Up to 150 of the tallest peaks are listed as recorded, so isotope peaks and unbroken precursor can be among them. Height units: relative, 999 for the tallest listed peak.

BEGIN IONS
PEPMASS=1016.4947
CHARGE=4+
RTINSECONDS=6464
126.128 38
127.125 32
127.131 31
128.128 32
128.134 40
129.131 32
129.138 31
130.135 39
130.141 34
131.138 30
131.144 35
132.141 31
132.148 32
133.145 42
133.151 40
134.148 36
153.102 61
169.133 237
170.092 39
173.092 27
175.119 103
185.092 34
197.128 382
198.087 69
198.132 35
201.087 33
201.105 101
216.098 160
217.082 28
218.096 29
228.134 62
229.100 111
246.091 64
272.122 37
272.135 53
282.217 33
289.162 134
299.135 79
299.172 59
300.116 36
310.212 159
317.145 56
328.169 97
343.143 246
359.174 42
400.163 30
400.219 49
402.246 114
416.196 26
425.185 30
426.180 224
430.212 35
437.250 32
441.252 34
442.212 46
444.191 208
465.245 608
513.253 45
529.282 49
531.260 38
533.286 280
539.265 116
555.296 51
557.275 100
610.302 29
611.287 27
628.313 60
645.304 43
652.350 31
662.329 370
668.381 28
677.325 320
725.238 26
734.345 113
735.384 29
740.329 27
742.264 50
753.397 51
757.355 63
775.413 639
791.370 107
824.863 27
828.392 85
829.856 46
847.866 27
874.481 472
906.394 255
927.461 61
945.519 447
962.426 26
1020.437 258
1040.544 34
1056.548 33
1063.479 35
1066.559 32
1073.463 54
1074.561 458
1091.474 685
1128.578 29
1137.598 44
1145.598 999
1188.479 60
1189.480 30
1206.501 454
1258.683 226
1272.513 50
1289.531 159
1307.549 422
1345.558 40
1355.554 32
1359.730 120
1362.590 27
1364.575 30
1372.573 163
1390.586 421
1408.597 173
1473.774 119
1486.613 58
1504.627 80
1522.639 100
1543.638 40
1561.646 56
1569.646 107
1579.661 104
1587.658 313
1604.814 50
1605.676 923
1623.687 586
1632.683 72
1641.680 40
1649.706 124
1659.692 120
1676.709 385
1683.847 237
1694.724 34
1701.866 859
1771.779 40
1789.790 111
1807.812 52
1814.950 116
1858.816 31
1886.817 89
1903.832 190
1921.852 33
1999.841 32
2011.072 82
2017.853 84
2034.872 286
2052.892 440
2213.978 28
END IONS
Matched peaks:
  126.13 reporter
  127.13 reporter
  127.13 reporter
  128.13 reporter
  128.13 reporter
  129.13 reporter
  129.14 reporter
  130.14 reporter
  130.14 reporter
  131.14 reporter
  131.14 reporter
  132.14 reporter
  132.15 reporter
  133.15 reporter
  133.15 reporter
  134.15 reporter
  169.13 int(PV-CO)
  173.09 int(TA)
  175.12 y_1
  197.13 int(PV)
  198.09 int(TN-H2O)
  198.13 int(PV) M+1
  201.09 int(AE)
  201.11 int(MP-CO)
  216.10 int(TN)
  217.08 int(DT)
  218.10 int(NM-CO)
  228.13 int(LN)
  229.10 int(MP)
  246.09 int(NM)
  272.12 int(AEA)
  272.14 y_2-NH3
  289.16 y_2
  299.14 int(TTN-H2O)
  299.17 int(ALN)
  310.21 int(PVI)
  317.15 int(TTN)
  328.17 int(MPV)
  343.14 int(NMP)
  359.17 int(LNM)
  400.22 int(NTAL)
  402.25 y_3
  430.21 int(ALNM)
  437.25 a_1
  441.25 int(MPVI)
  442.21 int(NMPV)
  444.19 int(PMNT)
  465.25 b_1
  533.29 y_4
  557.28 int(PMNTI)
  628.31 int(PMNTIA)
  645.30 y_5-NH3
  652.35 int(PVIPMN)
  662.33 y_5
  677.33 b_3
  734.35 b_4
  775.41 y_6
  791.37 b_5
  874.48 y_7
  906.39 b_6
  945.52 y_8
  1020.44 b_7
  1056.55 y_9-H2O
  1063.48 a_8
  1073.46 b_8-H2O
  1074.56 y_9
  1091.47 b_8
  1128.58 y_20 2+
  1145.60 y_10
  1206.50 b_9
  1258.68 y_11
  1289.53 b_10-H2O
  1307.55 b_10
  1359.73 y_12
  1390.59 b_11-H2O
  1408.60 b_11
  1473.77 y_13
  1504.63 b_12-H2O
  1522.64 b_12
  1604.81 y_14
  1605.68 b_13-H2O
  1623.69 b_13
  1676.71 b_14-H2O
  1683.85 y_15-H2O
  1694.72 b_14
  1701.87 y_15
  1789.79 b_15-H2O
  1807.81 b_15
  1814.95 y_16
  1903.83 b_16-H2O
  1921.85 b_16
  2011.07 y_18
  2034.87 b_17-H2O
  2052.89 b_17
Match: [TMTpro]-C[Carbamidomethyl]PDGGDNADTTNTALNMPVIPMNTIAEAVIEMINR
Match confidence: secure, 99%
Mods: a TMTpro tag on the N-terminus and carbamidomethylation on C1
Elemental formula: C163[13C]7H281N45[15N]2O59S4
Precursor mass error: +0.1 ppm
Intensity explained: 83%
Protein match: UDP-N-acetylglucosamine--peptide N-acetylglucosaminyltransferase 110 kDa subunit (Ogt, P56558)
Location: 748-782
Taxon: Rattus norvegicus

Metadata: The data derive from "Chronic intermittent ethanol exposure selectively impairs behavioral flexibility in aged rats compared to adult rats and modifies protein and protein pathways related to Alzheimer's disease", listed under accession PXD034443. The biological source of the sample is Rattus norvegicus. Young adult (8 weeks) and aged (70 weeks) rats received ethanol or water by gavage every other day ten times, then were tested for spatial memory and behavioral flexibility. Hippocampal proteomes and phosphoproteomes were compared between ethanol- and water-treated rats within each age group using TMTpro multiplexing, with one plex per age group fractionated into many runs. Experimental condition: material: hippocampus; time: young adult (8 weeks old at start); tmt mix: ethanol gavage and water gavage rats; fraction: 10. For digestion, trypsin was used. These spectra were measured on Q Exactive HF.